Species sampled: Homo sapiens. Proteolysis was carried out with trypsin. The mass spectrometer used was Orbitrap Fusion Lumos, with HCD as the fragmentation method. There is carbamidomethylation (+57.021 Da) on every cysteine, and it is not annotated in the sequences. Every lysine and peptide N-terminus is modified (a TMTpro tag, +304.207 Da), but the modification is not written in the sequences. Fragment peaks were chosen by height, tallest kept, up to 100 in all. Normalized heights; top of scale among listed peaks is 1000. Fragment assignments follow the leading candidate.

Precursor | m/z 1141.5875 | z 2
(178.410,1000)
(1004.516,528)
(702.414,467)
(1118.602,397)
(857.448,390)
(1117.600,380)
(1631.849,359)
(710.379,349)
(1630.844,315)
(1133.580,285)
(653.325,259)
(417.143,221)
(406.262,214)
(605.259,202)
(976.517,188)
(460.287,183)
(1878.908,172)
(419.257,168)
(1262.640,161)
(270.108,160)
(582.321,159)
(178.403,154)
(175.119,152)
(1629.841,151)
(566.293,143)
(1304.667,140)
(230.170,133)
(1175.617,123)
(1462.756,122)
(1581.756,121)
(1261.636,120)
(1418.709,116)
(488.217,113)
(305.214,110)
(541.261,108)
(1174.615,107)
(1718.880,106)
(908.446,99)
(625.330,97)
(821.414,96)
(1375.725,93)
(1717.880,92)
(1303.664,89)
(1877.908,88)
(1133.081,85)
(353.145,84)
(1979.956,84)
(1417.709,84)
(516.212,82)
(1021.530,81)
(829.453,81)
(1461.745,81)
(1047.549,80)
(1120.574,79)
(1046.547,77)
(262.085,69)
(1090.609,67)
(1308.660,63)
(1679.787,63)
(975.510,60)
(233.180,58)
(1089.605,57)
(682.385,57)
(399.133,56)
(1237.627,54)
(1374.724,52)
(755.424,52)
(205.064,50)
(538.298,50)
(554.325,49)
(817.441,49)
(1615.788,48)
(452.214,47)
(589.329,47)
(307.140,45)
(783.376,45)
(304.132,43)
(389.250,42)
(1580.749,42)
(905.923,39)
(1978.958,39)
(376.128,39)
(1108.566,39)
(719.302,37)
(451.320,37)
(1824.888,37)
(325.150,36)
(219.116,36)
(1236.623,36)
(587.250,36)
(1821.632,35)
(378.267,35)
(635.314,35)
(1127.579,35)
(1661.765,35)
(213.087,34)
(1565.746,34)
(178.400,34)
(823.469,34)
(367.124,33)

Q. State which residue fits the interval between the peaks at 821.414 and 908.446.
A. The two peaks differ by 87.032; this matches serine (S), residue mass 87.032.

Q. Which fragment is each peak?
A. 175.119 y1, 305.214 tag ion, 378.267 a1, 389.250 y3, 406.262 b1, 460.287 y4, 538.298 a2, 566.293 b2, 589.329 y5, 625.330 a3, 635.314 b3-H2O, 653.325 b3, 702.414 y6, 817.441 y7, 821.414 b5, 908.446 b6, 975.510 y9, 1021.530 b7, 1046.547 y10, 1047.549 y10 isotope, 1108.566 b8, 1174.615 y11, 1175.617 y11 isotope, 1236.623 b9, 1237.627 b9 isotope, 1261.636 y12, 1262.640 y12 isotope, 1374.724 y13, 1461.745 y14, 1462.756 y14 isotope, 1580.749 b13, 1629.841 y16

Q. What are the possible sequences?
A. {"TCSPASLSQASADLEATLR": 0.99}

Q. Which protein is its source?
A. E3 ubiquitin/ISG15 ligase TRIM25 (TRIM25, Q14258), residues 185 to 203.

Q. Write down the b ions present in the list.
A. b1, b2, b3, b5, b6, b7, b8, b9 and b13.

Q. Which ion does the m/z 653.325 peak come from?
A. m/z 653.325: b3, the first 3 residues (TCS), charge 1+.